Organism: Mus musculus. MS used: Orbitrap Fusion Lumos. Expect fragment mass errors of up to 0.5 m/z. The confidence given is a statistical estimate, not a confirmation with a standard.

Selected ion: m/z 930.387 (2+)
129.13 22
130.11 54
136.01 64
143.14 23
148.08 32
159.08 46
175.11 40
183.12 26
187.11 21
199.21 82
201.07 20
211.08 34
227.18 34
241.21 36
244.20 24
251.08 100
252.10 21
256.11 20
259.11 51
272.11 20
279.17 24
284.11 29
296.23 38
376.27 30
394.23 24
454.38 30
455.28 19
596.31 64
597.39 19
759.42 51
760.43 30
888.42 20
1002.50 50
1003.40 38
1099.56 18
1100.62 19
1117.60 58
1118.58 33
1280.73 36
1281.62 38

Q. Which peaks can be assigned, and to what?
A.
y1 +R 175.11
y3 +SN 376.27
y5 +GY 596.31
y6 +Y 759.42
y7 +E 888.42
y8 +N 1002.50
y9 +D 1117.60
y10 +Y 1280.73
b2 +LI 227.18
b3 +S[Phospho] 394.23
y2-17 272.11
y9-18 1099.56
b3-98 296.23
a2 199.21
immonium Y 136.01
immonium W 159.08
y5+i 597.39
y8+i 1003.40
y9+i 1118.58

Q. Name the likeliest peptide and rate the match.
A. LIS[Phospho]WYDNEYGYSNR - 99%

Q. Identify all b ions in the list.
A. b2 and b3.